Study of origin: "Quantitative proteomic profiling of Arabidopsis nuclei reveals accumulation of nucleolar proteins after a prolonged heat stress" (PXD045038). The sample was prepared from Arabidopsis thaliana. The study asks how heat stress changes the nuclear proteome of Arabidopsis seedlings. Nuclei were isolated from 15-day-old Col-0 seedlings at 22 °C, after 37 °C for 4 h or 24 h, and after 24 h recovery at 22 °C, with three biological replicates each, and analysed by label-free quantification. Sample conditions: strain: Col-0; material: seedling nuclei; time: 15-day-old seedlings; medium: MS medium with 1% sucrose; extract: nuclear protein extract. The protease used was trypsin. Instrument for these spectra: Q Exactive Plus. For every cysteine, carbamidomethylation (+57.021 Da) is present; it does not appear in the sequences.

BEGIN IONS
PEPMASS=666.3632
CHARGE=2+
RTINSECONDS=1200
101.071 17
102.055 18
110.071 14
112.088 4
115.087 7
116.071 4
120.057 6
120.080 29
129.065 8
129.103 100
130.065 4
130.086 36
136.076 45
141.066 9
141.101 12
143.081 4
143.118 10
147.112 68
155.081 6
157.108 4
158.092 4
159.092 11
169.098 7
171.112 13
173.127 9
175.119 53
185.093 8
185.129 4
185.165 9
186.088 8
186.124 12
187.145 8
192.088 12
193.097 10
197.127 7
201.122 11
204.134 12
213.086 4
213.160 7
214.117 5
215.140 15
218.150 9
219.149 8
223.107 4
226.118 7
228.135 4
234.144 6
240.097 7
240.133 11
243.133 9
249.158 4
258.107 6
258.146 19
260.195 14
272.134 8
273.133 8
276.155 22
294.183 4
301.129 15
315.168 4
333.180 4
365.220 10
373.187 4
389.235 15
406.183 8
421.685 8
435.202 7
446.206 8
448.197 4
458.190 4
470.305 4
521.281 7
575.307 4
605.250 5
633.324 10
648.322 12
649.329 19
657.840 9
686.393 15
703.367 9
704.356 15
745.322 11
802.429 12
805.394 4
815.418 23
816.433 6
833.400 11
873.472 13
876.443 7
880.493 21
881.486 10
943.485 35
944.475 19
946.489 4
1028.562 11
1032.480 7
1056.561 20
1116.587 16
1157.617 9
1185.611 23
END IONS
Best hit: RLSLSEEQLEK - firm, 99%
PTMs: none | Precursor mass error: +2.0 ppm | Cleavages seen: 6 of 10 | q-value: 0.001 | Observed mass: 1330.712 Da | Residues whose order the peaks leave open: R1-L4, S5-E6
Matched peaks: y1 at 147.112 | y2 at 276.155 | y3 at 389.235 | b4 at 470.305 | b6 at 686.393 | b7 at 815.418 | b8 at 943.485 | b9 at 1056.561 | b10 at 1185.611 | y1-H2O at 129.103 | y1-NH3 at 130.086 | y2-H2O at 258.146 | y10-H2O at 1157.617 | a9 at 1028.562 | p-NH3++ at 657.840 | Imm-Q at 101.071 | Imm-E at 102.055 | Imm-R-NH3 at 112.088